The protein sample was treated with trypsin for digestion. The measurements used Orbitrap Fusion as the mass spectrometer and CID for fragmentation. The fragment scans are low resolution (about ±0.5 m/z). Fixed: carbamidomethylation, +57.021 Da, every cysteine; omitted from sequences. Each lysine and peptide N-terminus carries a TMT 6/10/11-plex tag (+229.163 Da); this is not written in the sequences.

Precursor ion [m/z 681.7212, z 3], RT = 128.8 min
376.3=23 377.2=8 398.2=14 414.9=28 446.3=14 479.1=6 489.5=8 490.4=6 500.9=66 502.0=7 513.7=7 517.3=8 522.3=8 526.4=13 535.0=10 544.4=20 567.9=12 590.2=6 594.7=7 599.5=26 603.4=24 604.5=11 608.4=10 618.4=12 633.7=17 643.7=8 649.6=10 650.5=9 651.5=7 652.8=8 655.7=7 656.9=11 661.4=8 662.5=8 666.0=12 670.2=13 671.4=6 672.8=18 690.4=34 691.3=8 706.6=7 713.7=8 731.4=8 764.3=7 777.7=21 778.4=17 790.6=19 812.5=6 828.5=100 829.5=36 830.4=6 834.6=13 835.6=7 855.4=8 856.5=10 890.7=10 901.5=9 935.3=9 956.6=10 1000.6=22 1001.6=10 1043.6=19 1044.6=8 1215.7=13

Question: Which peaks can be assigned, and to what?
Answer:
mz,ion
446.3,y4+
517.3,y5+
618.4,y6+
731.4,y7+
828.5,y8+
414.9,y8++
956.6,y9+
1043.6,y10+
522.3,y10++
777.7,y16++
603.4,b3+
690.4,b4+
901.5,b7+
1000.6,b8+
500.9,b8++
544.4,b9++
1215.7,b10+
608.4,b10++
656.9,b11++
713.7,b12++
935.3,b17++
599.5,b10-H2O++
790.6,b14-H2O++
890.7,b16-H2O++
604.5,b3+ iso1
691.3,b4+ iso1
829.5,y8+ iso1
1001.6,b8+ iso1
1044.6,y10+ iso1

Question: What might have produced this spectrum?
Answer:
- M(ox)LLSPGGVSQPLTASLAR | 99%

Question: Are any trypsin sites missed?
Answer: Zero.

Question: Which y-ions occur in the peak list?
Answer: y4, y5, y6, y7, y8, y9, y10 and y16.

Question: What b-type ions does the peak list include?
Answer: b3, b4, b7, b8, b9, b10, b11, b12 and b17.

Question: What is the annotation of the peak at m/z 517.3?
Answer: Peak at m/z 517.3, assigned y5+: the last 5 residues (ASLAR), charge 1+.